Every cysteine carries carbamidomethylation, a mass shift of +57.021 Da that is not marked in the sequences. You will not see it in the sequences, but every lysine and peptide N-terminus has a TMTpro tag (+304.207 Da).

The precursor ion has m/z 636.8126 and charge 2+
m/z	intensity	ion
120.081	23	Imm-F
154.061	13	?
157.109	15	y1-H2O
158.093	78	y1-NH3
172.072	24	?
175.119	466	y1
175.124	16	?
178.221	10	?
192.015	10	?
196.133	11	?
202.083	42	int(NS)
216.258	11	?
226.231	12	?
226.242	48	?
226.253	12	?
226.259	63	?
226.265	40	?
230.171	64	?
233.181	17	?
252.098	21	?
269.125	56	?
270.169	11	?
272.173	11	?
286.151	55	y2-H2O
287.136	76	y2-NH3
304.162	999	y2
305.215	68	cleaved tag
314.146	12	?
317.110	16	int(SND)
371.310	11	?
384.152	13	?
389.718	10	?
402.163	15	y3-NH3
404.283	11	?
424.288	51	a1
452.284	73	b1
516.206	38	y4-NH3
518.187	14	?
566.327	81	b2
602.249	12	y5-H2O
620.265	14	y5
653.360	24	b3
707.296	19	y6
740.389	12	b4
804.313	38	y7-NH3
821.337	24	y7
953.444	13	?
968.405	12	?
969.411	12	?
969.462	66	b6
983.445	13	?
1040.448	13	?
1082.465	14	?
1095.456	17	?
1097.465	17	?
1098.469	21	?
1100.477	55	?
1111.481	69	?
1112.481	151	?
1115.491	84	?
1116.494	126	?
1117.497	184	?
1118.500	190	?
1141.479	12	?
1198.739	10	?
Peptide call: FNSSNDER [high, 99%]
PTMs: only the fixed ones
Elemental formula: C46[13C]7H82N14[15N]2O20
Calculated mass: 1271.6067 Da
Mass error: +3.1 ppm
Intensity explained: 60%
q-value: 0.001
Neutral mass: 1271.611 Da
Stretches of unproven order: N5-D6

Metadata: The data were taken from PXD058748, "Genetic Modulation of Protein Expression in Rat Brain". This one is from Rattus norvegicus. The sample: material: whole brain. Proteolysis was carried out with trypsin. The mass spectrometer used was Orbitrap Fusion, with HCD as the fragmentation method.